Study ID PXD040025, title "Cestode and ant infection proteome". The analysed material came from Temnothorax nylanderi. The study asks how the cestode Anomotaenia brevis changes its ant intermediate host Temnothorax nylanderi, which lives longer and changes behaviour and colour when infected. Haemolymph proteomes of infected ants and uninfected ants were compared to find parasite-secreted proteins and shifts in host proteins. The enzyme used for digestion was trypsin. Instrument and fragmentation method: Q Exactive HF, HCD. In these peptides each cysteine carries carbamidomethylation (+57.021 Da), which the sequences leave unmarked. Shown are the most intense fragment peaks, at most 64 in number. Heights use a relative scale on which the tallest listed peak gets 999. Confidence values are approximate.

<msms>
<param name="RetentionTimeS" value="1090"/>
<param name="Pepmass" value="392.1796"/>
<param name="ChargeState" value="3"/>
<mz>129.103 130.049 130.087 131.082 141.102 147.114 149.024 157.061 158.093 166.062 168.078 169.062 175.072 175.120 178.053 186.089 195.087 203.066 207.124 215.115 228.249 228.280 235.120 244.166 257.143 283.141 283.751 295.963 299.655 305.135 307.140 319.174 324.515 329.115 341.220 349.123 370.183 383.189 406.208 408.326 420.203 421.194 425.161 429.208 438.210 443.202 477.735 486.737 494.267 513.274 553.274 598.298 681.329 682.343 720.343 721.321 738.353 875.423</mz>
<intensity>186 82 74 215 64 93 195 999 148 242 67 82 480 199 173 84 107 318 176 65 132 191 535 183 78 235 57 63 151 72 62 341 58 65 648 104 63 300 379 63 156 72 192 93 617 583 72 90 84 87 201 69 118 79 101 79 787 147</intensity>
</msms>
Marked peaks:
* 158.093 = y1-NH3
* 175.072 = a2
* 175.120 = y1
* 203.066 = b2
* 215.115 = y2-NH3
* 319.174 = y3
* 406.208 = y4
* 420.203 = internal-PHGQ
* 429.208 = y8-H2O++
* 438.210 = y8++
* 477.735 = y9-H2O++
* 486.737 = y9++
* 553.274 = y5
* 681.329 = y6
* 720.343 = y7-H2O
* 721.321 = y7-NH3
* 738.353 = y7
* 875.423 = y8
Suggested sequence: SDPHGQFSSGR
P(correct): 99%
Modified residues: none; Formula: C48H71N17O18; Calculated mass: 1173.5163 Da; Intensity explained: 38%; Residues whose order the peaks leave open: S1-D2, S9-G10